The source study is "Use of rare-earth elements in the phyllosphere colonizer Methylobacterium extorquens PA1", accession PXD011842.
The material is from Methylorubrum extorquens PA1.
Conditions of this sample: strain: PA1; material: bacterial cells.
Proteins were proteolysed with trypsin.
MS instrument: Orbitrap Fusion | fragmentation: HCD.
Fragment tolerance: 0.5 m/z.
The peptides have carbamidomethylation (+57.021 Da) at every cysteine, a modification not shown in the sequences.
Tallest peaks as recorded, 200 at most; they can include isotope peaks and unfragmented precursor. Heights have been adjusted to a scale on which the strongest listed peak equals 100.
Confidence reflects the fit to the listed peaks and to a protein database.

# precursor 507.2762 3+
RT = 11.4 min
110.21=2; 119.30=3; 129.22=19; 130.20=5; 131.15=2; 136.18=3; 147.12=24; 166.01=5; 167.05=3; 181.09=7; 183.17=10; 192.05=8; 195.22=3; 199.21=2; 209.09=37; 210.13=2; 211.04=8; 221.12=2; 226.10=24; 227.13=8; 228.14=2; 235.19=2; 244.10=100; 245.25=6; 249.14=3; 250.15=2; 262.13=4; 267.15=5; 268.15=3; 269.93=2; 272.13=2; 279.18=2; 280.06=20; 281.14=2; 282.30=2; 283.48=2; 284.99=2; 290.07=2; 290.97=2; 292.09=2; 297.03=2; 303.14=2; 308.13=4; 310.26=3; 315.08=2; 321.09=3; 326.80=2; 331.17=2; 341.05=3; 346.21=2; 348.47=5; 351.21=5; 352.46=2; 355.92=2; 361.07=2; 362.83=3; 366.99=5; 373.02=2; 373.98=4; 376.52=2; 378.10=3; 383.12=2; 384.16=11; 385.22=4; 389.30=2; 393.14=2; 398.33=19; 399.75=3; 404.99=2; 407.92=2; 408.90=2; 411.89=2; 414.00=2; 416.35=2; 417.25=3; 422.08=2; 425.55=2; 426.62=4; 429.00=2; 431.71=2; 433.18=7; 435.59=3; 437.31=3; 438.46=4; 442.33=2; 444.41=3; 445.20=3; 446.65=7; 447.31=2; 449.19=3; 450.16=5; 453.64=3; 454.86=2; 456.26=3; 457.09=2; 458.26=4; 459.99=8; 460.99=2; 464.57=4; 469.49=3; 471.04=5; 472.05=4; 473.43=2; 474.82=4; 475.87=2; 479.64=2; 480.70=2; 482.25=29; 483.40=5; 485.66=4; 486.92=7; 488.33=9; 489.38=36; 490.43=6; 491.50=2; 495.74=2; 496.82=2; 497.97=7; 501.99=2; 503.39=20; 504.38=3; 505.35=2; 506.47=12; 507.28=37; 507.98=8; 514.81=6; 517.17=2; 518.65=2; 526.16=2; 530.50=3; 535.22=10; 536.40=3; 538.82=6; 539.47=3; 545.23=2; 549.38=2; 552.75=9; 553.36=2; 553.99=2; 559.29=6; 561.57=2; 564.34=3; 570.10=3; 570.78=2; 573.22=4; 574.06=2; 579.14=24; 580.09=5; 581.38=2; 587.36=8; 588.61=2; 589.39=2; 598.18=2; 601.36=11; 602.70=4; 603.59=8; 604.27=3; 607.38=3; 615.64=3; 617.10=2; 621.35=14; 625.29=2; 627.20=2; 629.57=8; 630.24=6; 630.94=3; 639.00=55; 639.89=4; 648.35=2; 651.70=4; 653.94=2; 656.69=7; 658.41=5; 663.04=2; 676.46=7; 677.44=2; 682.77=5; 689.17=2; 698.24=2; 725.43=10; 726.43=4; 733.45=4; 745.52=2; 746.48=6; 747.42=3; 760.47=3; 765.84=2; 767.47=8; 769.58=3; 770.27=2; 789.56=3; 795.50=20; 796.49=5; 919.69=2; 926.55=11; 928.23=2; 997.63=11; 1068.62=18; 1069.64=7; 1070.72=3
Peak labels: 147.12 = y1, 244.10 = y2, 725.43 = y7, 209.09 = b2, 280.06 = b3, 351.21 = b4, 488.33 = b5, 601.36 = b6, 658.41 = b7, 795.50 = b8, 398.33 = b8++, 503.39 = b10++, 552.75 = b11++, 639.00 = b13++, 226.10 = y2-H2O, 726.43 = y7 M+1, 796.49 = b8 M+1
ID: AHAAHIGHPIVGDPK
Probability: 99%
Lower-ranked matches: n/a
Theoretical neutral mass: 1518.8055 Da; Explained intensity: 32%; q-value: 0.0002; Neutral mass: 1518.807 Da; Residues whose order the peaks leave open: A1-H2, P9-I10, G12-D13